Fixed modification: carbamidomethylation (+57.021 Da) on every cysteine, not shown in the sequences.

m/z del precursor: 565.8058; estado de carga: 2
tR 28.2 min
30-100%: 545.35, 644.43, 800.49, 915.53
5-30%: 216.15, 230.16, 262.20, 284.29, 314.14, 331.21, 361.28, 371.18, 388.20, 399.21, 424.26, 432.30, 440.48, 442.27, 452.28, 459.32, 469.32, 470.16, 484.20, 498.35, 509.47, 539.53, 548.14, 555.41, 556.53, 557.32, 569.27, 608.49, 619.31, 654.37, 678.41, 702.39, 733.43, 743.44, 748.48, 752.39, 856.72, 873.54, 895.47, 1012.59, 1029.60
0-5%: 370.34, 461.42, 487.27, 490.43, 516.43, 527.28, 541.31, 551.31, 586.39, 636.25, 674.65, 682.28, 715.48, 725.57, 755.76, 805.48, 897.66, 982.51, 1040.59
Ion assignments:
y_2 +DK	262.20
y_3 +V	361.28
y_4 +A	432.30
y_5 +L	545.35
y_6 +V	644.43
y_7 +V	743.44
y_8 +G	800.49
y_9 +D	915.53
y_10 +N	1029.60
b_2 +TN	216.15
b_3 +D	331.21
b_4 +G	388.20
b_5 +V	487.27
b_6 +V	586.39
y_5-H2O	527.28
y_7-H2O	725.57
y_10-NH3	1012.59
b_3-NH3	314.14
b_4-NH3	371.18
b_5-H2O	469.32
b_5-NH3	470.16
b_6-NH3	569.27
b_8-H2O	752.39
Hits:
  TNDGVVLAVDK (confident, 99%)
Theoretical neutral mass: 1129.5979 Da | Mass error: -0.8 ppm | Bond coverage: 9 of 10 | Order not fixed by the main ion series: D10-K11

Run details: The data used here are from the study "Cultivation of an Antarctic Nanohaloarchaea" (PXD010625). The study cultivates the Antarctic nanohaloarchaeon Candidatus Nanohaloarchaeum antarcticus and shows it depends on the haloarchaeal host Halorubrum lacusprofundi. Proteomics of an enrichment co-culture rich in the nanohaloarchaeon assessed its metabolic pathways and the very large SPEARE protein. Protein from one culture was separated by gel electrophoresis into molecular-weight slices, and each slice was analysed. Sample details: run type: fraction series; organism: Candidatus Nanohaloarchaeum antarcticus with Halorubrum lacusprofundi (enrichment co-culture); material: cells (whole cell protein extract); extract: SDS-PAGE gel slice, in-gel trypsin digest; fraction: gel slice below 52 kDa. Enzymatic digestion was performed using trypsin. The peptides were measured on Orbitrap Fusion Lumos. Fragment tolerance: 0.5 m/z.